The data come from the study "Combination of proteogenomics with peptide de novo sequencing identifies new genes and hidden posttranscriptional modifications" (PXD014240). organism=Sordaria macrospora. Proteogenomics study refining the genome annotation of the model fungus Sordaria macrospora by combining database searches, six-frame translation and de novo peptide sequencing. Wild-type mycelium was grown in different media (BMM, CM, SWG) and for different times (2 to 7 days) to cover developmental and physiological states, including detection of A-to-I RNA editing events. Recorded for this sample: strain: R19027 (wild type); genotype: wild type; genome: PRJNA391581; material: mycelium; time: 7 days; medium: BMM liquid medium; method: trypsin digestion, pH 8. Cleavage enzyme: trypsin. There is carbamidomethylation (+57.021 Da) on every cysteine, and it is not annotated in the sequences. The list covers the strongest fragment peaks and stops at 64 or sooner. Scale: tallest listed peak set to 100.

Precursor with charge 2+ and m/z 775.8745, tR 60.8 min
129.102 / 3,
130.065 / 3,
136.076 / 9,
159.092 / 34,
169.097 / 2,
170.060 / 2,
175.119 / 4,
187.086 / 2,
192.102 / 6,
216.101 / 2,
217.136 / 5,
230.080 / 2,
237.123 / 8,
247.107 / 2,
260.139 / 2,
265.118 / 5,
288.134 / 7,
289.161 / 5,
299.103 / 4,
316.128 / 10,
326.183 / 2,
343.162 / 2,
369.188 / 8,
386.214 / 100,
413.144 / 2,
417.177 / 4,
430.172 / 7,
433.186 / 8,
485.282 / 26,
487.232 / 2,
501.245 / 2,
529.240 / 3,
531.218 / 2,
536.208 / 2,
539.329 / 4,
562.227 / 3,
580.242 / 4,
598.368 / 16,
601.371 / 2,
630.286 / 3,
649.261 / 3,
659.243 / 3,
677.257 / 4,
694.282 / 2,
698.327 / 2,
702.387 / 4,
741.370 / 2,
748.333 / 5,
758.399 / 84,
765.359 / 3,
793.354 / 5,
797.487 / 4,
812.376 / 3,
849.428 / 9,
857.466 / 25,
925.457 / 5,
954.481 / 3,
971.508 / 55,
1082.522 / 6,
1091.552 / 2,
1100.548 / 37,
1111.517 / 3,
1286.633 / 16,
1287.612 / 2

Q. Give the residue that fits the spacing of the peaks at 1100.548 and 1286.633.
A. The spacing comes out at 186.085. That corresponds to tryptophan (W), residue mass 186.079.

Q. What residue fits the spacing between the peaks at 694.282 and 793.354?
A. The step is 99.072; valine (V) has residue mass 99.068 and matches it.

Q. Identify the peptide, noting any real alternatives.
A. {"YTWENVCIVPGGR": "secure"}

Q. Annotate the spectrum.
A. Imm-Y (136.076), Imm-W (159.092), y1+ (175.119), a2+ (237.123), b2-H2O+ (247.107), TW-CO internal (260.139), b2+ (265.118), TW internal (288.134), y3+ (289.161), WE internal (316.128), ENV internal (343.162), y4-NH3+ (369.188), y4+ (386.214), TWE internal (417.177), WEN internal (430.172), b3-H2O+ (433.186), y5+ (485.282), NVCI internal (487.232), WENV internal (529.240), TWEN internal (531.218), b4-H2O+ (562.227), b4+ (580.242), y6+ (598.368), b5-NH3+ (677.257), b5+ (694.282), y7-NH3+ (741.370), y7+ (758.399), a6+ (765.359), b6+ (793.354), y8+ (857.466), y9-NH3+ (954.481), y9+ (971.508), y10+ (1100.548), y11+ (1286.633)
Probable co-eluting peptide: KPYVLPVPFM[Oxidation]NVLNGGSHAGGR (3+, m/z 776.08): b5+ (601.371), y8+ (698.327), b7+ (797.487), y9+ (812.376), y10+ (925.457)